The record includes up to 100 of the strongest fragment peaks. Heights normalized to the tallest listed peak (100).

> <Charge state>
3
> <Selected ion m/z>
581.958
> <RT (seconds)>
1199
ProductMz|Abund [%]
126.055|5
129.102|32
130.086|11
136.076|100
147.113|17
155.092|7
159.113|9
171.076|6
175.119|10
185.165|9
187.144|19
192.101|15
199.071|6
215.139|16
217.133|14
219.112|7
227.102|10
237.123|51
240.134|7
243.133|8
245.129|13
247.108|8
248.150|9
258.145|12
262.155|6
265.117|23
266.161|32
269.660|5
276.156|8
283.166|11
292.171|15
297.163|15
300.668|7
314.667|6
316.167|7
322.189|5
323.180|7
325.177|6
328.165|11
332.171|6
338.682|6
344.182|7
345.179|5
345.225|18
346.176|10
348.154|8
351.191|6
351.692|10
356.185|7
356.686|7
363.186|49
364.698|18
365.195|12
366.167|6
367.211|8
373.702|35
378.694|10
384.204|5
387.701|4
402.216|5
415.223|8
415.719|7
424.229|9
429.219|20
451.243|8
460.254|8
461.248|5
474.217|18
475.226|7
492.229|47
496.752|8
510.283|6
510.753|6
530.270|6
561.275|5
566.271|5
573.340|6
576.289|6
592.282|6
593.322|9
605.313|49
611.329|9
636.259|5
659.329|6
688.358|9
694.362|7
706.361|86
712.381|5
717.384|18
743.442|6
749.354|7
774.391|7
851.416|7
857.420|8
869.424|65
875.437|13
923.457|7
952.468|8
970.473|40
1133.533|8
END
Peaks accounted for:
147.113,y1
276.156,y2
363.186,y3
492.229,y4
605.313,y5
706.361,y6
869.424,y7
970.473,y8
1133.533,y9
266.161,b2
510.283,b4
611.329,b5
774.391,b6
387.701,b6^2
875.437,b7
129.102,y1-18
130.086,y1-17
258.145,y2-18
345.179,y3-18
474.217,y4-18
851.416,y7-18
952.468,y8-18
248.150,b2-18
593.322,b5-18
297.163,b5-18^2
378.694,b6-18^2
429.219,b7-18^2
510.753,b8-18^2
561.275,b9-18^2
187.144,internal TI-28
215.139,internal TI
217.133,internal PF-28
237.123,internal TY-28
243.133,internal IE
245.129,internal PF
247.108,internal TY-18
265.117,internal TY
328.165,internal PFT-18
344.182,internal TIE
346.176,internal PFT
348.154,internal TYT-18
366.167,internal TYT
136.076,imm. Y
Likeliest peptide: HKPFTYTYTIESEK
Probability: 99%
Other possibilities: -
Modifications: none
Chemical formula: C81H118N18O25
Backbone bonds with an ion: 11 of 13
Precursor neutral mass: 1742.852 Da
Residues the ladder does not order: H1-K2, P3-F4

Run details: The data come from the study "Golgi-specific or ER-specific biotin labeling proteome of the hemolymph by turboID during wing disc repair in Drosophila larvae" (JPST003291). Sample origin: Drosophila melanogaster. Recorded for this sample: material: larval hemolymph; genotype: fat body Mgat2-V5-TurboID (Golgi-targeted); treatment: wing disc ablation. The sample was digested using trypsin. The peptide ions were fragmented by HCD; the mass spectrometer was Q Exactive.